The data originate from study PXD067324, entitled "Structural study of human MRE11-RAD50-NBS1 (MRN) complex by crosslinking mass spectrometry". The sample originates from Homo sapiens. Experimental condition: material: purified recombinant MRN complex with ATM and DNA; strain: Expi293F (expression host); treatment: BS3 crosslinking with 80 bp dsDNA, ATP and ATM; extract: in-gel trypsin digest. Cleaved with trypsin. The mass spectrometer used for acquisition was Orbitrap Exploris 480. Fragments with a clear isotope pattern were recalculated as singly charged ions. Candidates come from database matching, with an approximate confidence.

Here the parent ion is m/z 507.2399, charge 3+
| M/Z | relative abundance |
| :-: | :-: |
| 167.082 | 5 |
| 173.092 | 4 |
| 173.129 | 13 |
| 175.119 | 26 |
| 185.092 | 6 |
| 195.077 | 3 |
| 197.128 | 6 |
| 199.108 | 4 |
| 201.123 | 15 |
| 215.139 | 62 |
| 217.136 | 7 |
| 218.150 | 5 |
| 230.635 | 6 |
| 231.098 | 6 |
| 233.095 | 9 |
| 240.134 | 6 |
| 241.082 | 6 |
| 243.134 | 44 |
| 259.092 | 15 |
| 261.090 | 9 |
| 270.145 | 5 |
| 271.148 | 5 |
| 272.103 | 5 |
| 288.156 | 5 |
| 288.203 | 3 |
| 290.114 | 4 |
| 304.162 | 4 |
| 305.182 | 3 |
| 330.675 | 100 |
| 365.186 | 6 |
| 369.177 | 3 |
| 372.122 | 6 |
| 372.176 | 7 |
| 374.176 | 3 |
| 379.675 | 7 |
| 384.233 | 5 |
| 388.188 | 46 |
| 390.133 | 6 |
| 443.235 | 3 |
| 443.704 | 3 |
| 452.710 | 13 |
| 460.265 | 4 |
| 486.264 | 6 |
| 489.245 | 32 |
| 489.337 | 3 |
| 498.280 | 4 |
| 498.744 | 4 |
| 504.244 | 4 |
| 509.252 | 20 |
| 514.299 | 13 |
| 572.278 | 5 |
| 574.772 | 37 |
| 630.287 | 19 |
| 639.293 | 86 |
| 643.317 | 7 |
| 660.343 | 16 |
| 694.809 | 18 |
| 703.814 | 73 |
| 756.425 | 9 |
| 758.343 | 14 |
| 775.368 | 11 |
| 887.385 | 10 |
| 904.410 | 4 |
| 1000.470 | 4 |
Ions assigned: y1 175.119, a2 215.139, y3^2 230.635, internal-EE-CO 231.098, internal-EM-CO 233.095, internal-EE-H2O 241.082, b2 243.134, internal-EE 259.092, internal-EM 261.090, y2 304.162, y5^2 330.675, internal-EEM-H2O 372.122, b3 372.176, internal-EML 374.176, y6-NH3^2 379.675, y6^2 388.188, internal-EEM 390.133, y3-NH3 443.235, y7-H2O^2 443.704, y7^2 452.710, y3 460.265, y8^2 509.252, y4-NH3 572.278, y9^2 574.772, y10-H2O^2 630.287, y10^2 639.293, y5-NH3 643.317, y5 660.343, y11-H2O^2 694.809, y11^2 703.814, y6-NH3 758.343, y6 775.368, y7-NH3 887.385, y7 904.410, y8-NH3 1000.470
Hits:
1. IEEMLEN[Deamidated]AERER (prob. 0.99)
Calculated mass: 1518.6984 Da; Mass error: -0.4 ppm; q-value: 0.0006; From protein: Double-strand break repair protein MRE11 (MRE11, P49959); Observed mass: 1518.698 Da; Residues whose order the peaks leave open: A8-E9